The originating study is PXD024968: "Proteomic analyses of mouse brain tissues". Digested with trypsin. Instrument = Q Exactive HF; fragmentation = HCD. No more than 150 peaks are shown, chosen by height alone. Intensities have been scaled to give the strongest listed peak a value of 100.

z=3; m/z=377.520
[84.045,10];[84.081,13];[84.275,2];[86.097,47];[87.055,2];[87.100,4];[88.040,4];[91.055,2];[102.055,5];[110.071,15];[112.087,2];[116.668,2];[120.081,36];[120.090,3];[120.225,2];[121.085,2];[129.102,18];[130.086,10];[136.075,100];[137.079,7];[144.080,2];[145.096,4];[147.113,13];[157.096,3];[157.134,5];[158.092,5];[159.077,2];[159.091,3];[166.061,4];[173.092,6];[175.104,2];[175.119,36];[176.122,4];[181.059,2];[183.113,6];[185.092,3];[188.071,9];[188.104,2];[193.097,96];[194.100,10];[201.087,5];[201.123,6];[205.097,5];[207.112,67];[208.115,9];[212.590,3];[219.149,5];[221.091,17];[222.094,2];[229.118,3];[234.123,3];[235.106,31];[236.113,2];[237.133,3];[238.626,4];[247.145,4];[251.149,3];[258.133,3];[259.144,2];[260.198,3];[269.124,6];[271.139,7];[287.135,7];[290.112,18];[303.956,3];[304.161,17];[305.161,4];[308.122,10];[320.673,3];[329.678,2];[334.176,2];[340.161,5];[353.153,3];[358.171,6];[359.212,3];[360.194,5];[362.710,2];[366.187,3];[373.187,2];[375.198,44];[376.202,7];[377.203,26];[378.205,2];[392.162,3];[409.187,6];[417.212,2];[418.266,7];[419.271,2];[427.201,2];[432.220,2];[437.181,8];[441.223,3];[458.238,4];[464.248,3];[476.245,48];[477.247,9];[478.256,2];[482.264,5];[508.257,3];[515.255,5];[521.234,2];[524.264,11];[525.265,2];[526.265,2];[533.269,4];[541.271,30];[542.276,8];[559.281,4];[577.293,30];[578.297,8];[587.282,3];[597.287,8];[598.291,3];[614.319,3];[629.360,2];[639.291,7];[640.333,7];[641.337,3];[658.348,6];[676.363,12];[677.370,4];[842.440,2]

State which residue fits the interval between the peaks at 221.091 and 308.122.
Gap of 87.031 observed, consistent with residue mass 87.032 for serine (S).

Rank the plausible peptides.
GYSFVTTAER
Match confidence: 99%

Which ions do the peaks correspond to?
84.045: immonium E-H2O, 102.055: immonium E, 112.087: immonium R-NH3, 120.081: immonium F, 121.085: immonium F isotope, 136.075: immonium Y, 137.079: immonium Y isotope, 145.096: int(TA-CO), 158.092: y1-NH3+, 173.092: int(TA), 175.119: y1+, 176.122: y1+ isotope, 183.113: int(VT-H2O), 188.104: y3++, 193.097: a2+, 194.100: a2+ isotope, 201.087: int(AE), 201.123: int(VT), 207.112: int(SF-CO), 208.115: int(SF-CO) isotope, 219.149: int(FV-CO), 221.091: b2+, 222.094: b2+ isotope, 235.106: int(SF), 238.626: y4++, 247.145: int(FV), 287.135: y2-NH3+, 290.112: b3-H2O+, 304.161: y2+, 305.161: y2+ isotope, 308.122: b3+, 329.678: y6-H2O++, 334.176: int(SFV), 358.171: y3-NH3+, 375.198: y3+, 376.202: y3+ isotope, 437.181: b4-H2O+, 458.238: y4-H2O+, 476.245: y4+, 477.247: y4+ isotope, 559.281: y5-H2O+, 577.293: y5+, 578.297: y5+ isotope, 658.348: y6-H2O+, 676.363: y6+, 677.370: y6+ isotope

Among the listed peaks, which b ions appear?
b2 and b3.